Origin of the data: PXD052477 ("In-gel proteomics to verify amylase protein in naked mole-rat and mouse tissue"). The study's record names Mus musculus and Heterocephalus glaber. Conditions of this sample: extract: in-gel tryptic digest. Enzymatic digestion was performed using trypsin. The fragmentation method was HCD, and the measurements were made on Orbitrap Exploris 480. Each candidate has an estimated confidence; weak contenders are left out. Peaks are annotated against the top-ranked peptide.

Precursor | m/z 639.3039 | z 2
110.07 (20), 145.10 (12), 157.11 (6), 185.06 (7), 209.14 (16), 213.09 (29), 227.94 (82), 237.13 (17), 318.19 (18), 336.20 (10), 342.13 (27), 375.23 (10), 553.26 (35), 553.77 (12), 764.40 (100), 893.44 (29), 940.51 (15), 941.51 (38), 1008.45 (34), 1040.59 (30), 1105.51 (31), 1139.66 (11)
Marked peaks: 764.40 [y(6)], 553.26 [y(9)^2], 1008.45 [y(8)], 1105.51 [y(9)], 893.44 [y(7)], 213.09 [int PD], 342.13 [int PDE], 145.10 [a(2)], 375.23 [y(3)]
What it could be:
* ATPDEPYEVTR [very high]
Mods: none | Calculated mass: 1276.5935 Da | Mass error: -0.2 ppm | From protein: N-acyl-aromatic-L-amino acid amidohydrolase (Acy3, G5BTW1) | Protein positions: 82-92 | Species: Heterocephalus glaber | Neutral mass: 1276.593 Da | Order taken from the database: A1-T2, P6-E8, V9-R11